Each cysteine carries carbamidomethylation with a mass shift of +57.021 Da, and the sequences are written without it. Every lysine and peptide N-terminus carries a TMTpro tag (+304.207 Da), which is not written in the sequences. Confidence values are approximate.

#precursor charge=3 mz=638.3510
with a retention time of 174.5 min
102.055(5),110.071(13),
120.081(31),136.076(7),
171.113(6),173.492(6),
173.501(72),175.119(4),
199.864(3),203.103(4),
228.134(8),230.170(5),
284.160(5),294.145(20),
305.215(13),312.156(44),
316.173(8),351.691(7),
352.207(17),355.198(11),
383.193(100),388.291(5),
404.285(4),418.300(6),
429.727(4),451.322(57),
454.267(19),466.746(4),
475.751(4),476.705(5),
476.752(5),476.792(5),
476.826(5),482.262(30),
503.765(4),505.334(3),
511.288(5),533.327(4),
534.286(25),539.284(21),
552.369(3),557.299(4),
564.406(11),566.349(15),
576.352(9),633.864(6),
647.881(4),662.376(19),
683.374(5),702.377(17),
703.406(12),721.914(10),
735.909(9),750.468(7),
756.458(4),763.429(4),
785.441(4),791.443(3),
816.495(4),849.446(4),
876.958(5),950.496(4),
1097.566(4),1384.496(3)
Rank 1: DNPAFTFLHDK [high]
PTMs: only the fixed ones
Formula: C76[13C]14H135N17[15N]4O24
Error: -1.5 ppm
Explained intensity: 28%
Source protein: SURP and G-patch domain-containing protein 1 (Sugp1, Q8CH02)
Position in protein: 212-222
Taxon: Mus musculus
Order not shown by the fragments: D1-N2, P3-A4
Assignments: 110.071 [imm. H]; 120.081 [imm. F]; 305.215 [intact tag]; 352.207 [y3++]; 451.322 [y1+]; 534.286 [b2+]; 566.349 [y2+]; 702.377 [b4+]; 703.406 [y3+]; 816.495 [y4+]; 849.446 [b5+]; 950.496 [b6+]; 1097.566 [b7+]

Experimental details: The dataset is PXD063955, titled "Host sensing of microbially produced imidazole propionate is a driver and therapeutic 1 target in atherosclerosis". Derived from Mus musculus. Proteolysis: trypsin. Mass spectrometer Orbitrap Fusion, fragmentation HCD.